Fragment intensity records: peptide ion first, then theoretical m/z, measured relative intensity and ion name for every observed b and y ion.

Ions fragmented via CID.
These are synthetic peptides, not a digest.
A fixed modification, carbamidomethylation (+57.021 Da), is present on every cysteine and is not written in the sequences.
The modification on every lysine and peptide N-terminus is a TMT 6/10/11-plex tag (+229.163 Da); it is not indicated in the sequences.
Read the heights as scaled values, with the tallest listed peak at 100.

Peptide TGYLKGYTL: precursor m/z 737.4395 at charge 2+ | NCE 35
331.218 9 b1
388.239 6 b2
511.326 43 b5++
539.837 30 b6++
551.303 18 b3
621.368 100 b7++
664.387 14 b4
671.892 81 b8++
810.492 21 y5
923.576 17 y6
1021.645 2 b5
1078.666 1 b6
1086.640 8 y7
1143.661 25 y8
1241.729 2 b7

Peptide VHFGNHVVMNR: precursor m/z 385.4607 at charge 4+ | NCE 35
175.119 4 y1
233.652 7 b2++
260.139 3 y4++
289.162 5 y2
290.485 1 y7+++
307.187 4 b3++
307.835 20 b6+++
309.673 6 y5++
329.239 5 b1
335.697 3 b4++
340.857 35 b7+++
358.515 10 y9+++
373.880 10 b8+++
378.203 4 y6++
392.719 2 b5++
404.201 2 y10+++
417.560 3 b9+++
420.202 28 y3
455.575 6 b10+++
461.248 100 b6++
463.735 6 y8++
466.298 8 b2
510.782 11 b7++
519.271 53 y4
537.269 18 y9++
560.317 1 b8++
613.366 1 b3
618.339 2 y5

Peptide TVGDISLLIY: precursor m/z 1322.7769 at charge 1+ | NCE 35
602.335 23 b4
715.419 10 b5
802.451 13 b6
915.535 26 b7
992.566 1 y9
1028.619 79 b8
1141.703 100 b9

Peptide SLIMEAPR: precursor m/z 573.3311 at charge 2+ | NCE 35
175.119 9 y1
272.172 6 y2
317.202 10 b1
343.209 67 y3
430.286 16 b2
472.251 4 y4
543.370 28 b3
603.292 12 y5
674.411 24 b4
716.376 15 y6
803.453 100 b5
829.460 14 y7
874.491 41 b6
971.543 7 b7

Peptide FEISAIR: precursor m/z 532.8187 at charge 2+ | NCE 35
175.119 40 y1
288.203 3 y2
344.703 9 y6++
359.240 4 y3
377.239 12 b1
446.272 8 y4
506.281 55 b2
559.356 49 y5
619.365 17 b3
688.399 37 y6
706.397 22 b4
777.434 100 b5
890.518 65 b6

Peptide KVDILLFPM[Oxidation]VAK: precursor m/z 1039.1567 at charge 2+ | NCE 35
376.276 13 y1
447.313 13 y2
546.381 6 y3
570.891 3 b6++
587.428 23 b1
644.426 5 b7++
686.497 12 b2
693.417 1 y4
766.470 2 b9++
790.469 52 y5
801.523 83 b3
816.004 3 b10++
851.523 4 b11++
914.608 19 b4
937.538 29 y6
1027.692 15 b5
1050.622 8 y7
1140.776 52 b6
1163.706 9 y8
1276.790 37 y9
1287.844 100 b7
1384.897 2 b8
1391.817 10 y10
1490.885 13 y11
1531.932 3 b9
1631.001 8 b10
1702.038 11 b11